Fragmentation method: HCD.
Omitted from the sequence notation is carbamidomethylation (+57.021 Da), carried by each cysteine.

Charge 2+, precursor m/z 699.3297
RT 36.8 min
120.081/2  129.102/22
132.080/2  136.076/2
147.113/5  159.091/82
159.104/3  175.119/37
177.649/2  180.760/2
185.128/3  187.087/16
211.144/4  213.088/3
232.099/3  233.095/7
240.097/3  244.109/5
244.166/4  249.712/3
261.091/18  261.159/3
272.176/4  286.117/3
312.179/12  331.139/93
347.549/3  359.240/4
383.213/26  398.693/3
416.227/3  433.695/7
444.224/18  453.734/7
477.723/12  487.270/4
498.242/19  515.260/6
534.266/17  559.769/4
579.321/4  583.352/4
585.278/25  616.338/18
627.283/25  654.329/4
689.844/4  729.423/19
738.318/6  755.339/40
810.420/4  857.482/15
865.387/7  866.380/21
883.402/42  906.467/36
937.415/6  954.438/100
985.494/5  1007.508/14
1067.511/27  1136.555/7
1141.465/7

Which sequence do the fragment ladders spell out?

Since the precursor at m/z 699.3297 has charge 2+, its neutral mass is 1396.645 Da.

y series, reading in from the C-terminus, initial value water plus a proton (19.018):
y1 175.119: +156.101 = R
y2 312.179: +137.060 = H
y3 383.213: +71.034 = A
y4 498.242: +115.029 = D
y5 627.283: +129.041 = E
y6 755.339: +128.056 = Q
y7 883.402: +128.063 = Q
y8 954.438: +71.036 = A
y9 1067.511: +113.073 = L/I
Intact peptide (MH+) less the final y ion: 330.14 = an unread stretch

Take a proton (1.007) as the start and read the b series from the N-terminus:
b? 331.139: +330.132 = an unread stretch
b? 444.224: +113.085 = L/I
b? 515.260: +71.036 = A

Partial sequence: <330.132>LAQQEDAHR. L = Leu or Ile.

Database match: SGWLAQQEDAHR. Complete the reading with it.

330.132 = SGW (calculated 330.133)
Peptide mass: 1396.648 Da (calculated).

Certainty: near certain
Ions assigned: 159.091: immonium W, 175.119: y1, 185.128: int(LA), 244.109: int(GW), 312.179: y2, 331.139: b3, 383.213: y3, 416.227: a4, 433.695: y7-NH3++, 444.224: b4, 477.723: y8++, 498.242: y4, 515.260: b5, 534.266: y9++, 627.283: y5, 738.318: y6-NH3, 755.339: y6, 865.387: y7-H2O, 866.380: y7-NH3, 883.402: y7, 937.415: y8-NH3, 954.438: y8, 1067.511: y9